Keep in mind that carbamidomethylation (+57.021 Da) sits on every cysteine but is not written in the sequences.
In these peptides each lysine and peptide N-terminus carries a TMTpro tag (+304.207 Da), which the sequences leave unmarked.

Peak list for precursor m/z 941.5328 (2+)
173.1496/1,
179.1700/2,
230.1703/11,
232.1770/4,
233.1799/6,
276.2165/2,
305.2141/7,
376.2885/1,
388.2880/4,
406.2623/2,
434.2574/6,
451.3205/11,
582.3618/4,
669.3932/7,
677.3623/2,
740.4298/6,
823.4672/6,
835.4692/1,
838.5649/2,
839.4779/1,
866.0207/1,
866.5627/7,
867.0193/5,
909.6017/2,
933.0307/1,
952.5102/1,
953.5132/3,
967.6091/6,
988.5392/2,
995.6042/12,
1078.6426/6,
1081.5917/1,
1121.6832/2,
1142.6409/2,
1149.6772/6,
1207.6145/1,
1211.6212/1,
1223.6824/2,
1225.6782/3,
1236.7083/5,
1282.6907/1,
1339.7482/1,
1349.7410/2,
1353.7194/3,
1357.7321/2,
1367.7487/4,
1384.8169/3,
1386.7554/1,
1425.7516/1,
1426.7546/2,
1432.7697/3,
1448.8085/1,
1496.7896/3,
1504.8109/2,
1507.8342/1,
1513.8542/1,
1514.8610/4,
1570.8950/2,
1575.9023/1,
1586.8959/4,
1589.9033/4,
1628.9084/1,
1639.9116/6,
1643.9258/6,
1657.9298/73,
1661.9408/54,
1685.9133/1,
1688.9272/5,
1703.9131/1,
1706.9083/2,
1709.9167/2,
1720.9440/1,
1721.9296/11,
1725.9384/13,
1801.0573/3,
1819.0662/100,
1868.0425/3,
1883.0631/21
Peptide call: EKEM[Oxidation]ASMK - 90%
Monoisotopic mass: 1881.0521 Da | Precursor error: -0.6 ppm | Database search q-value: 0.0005 | Measured neutral mass: 1881.051 Da
Assignments: 305.21 (whole tag) | 406.26 (a1) | 434.26 (b1) | 451.32 (y1) | 582.36 (y2) | 669.39 (y3) | 740.43 (y4) | 823.47 (y5-CH4SO) | 838.56 (a2) | 866.56 (b2) | 952.51 (y6-CH4SO) | 967.61 (a3) | 995.60 (b3) | 1078.64 (b4-CH4SO) | 1142.64 (b4) | 1149.68 (b5-CH4SO) | 1236.71 (b6-CH4SO) | 1282.69 (b6-H2O) | 1367.75 (b7-CH4SO) | 1384.82 (y7-CH4SO) | 1448.81 (y7)

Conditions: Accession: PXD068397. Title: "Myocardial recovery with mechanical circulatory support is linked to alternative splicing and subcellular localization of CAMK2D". Organism of origin: Homo sapiens. Digestion of the proteins employed trypsin. The spectra were recorded on Q Exactive HF-X. These are deconvoluted peaks, so an ion of higher charge, the precursor included, can appear at its 1+ m/z.